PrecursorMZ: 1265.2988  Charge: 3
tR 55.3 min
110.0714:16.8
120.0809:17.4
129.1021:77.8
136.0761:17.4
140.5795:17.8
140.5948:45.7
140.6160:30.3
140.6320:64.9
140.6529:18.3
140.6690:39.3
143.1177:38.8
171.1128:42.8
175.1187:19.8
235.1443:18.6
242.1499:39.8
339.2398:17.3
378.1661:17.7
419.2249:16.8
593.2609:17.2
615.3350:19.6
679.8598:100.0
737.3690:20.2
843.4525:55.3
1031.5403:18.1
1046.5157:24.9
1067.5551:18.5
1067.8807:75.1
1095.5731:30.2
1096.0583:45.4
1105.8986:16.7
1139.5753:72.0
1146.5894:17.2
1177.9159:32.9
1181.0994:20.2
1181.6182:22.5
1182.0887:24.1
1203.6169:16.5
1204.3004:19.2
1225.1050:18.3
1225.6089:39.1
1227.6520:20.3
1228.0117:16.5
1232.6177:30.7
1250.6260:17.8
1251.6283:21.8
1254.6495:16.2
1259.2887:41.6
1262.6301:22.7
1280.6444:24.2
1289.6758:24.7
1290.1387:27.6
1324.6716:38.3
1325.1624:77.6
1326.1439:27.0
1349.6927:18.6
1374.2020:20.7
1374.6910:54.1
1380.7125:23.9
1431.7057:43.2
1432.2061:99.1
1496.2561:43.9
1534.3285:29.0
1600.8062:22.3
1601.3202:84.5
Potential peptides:
1. VYDTNPLKDVAQ(+0.98)SGDELFDIVDELNQVTGQGTRR (25%)
2. VYDTNPLKDVAQSGDELFDIVDELNQVTGQGTRR at M+1 (10%)
The 1 Da shift has two readings: isotope or deamidation.
What each peak is, taking the likeliest candidate: {"120.0809": "immonium F", "136.0761": "immonium Y", "175.1187": "y1", "235.1443": "a2", "339.2398": "internal-PLK", "378.1661": "b3", "593.2609": "b5", "615.3350": "y11 2+", "679.8598": "y12 2+", "737.3690": "y13 2+", "843.4525": "y15 2+", "1046.5157": "b9", "1095.5731": "y19 2+", "1139.5753": "y31 3+", "1177.9159": "y32 3+", "1225.1050": "y22 2+", "1225.6089": "y22 2+ 13C", "1259.2887": "prec-H2O 3+", "1325.1624": "y24 2+", "1374.6910": "y25 2+", "1432.2061": "y26 2+", "1496.2561": "y27 2+", "1601.3202": "y29 2+"}

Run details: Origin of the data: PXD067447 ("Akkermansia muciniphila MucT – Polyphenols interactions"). The sample was sourced from Akkermansia muciniphila ATCC BAA-835. Experimental condition: strain: MucT (ATCC BAA-835); material: cells; medium: basal medium; treatment: vehicle control; time: 21 h. For digestion, trypsin was used. Spectra were recorded on Orbitrap Exploris 480 using HCD fragmentation.